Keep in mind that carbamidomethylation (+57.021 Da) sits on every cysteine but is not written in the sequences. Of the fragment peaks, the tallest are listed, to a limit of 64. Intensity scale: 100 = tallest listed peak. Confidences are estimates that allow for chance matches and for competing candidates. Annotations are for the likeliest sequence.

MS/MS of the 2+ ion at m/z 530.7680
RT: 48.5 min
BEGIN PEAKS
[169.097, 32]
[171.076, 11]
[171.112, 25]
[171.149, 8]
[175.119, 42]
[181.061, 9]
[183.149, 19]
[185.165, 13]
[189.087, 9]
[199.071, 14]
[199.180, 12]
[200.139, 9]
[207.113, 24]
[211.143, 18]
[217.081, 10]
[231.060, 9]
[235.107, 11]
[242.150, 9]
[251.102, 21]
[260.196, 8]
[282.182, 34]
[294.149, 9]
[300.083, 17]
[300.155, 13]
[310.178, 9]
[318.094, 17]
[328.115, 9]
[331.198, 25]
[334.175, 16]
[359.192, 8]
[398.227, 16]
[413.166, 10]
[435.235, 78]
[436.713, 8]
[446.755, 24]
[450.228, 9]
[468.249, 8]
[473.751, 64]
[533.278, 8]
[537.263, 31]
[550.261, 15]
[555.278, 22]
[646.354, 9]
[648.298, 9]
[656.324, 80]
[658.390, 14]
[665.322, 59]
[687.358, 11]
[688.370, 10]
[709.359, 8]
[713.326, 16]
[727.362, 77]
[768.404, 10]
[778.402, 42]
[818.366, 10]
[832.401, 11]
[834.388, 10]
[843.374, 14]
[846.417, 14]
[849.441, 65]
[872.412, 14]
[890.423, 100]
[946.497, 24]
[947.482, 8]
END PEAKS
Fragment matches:
310.178,y2
468.249,y4
555.278,y5
656.324,y6
727.362,y7
890.423,y8
171.112,b2
334.175,b3
537.263,y5-H2O
872.412,y8-H2O
436.713,y8-H2O²⁺
First choice: GIYATSGTYK (99%)
Modified residues: none | Monoisotopic mass: 1059.5237 Da | Error: -2.1 ppm | Intensity explained: 28% | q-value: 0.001 | Taxon: Aquifex aeolicus | Precursor neutral mass: 1059.521 Da

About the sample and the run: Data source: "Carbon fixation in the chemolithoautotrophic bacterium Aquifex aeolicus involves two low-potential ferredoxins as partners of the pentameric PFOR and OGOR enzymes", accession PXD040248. The material is from Aquifex aeolicus. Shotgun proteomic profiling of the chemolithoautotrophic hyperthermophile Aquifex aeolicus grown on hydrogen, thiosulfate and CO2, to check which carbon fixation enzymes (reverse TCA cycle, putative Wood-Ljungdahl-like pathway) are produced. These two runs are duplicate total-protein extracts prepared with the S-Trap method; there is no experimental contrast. Conditions of this sample: strain: VF5; material: cells; medium: SME mineral medium with thiosulfate under H2/CO2; time: late exponential phase; extract: total protein extract (5% SDS), S-Trap digestion. Digestion protease: trypsin. Note that the data were acquired on Q Exactive with HCD fragmentation.